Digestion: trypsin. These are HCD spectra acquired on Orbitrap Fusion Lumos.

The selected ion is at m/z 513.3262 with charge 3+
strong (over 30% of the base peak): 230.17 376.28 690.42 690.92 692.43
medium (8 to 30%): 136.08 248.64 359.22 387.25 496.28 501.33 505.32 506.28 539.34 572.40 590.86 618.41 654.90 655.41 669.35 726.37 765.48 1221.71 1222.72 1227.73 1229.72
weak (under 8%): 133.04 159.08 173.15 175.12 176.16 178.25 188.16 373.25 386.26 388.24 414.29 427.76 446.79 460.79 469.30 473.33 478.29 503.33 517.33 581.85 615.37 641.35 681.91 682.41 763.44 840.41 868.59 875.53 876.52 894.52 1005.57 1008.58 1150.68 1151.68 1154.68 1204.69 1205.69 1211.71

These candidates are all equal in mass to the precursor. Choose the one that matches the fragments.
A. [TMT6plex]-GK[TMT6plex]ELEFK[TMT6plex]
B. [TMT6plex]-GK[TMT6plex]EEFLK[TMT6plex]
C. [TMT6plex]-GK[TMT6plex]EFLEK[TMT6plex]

The answer is [TMT6plex]-GK[TMT6plex]EFLEK[TMT6plex], option C. For the b and y ions, the match counts are 5 for A, 5 for B and 9 for C.

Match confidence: 0.99
What each peak is:
  376.28 y1
  505.32 y2
  618.41 y3
  765.48 y4
  894.52 y5
  387.25 b3²⁺
  460.79 b4²⁺
  517.33 b5²⁺
  581.85 b6²⁺
  230.17 tag ion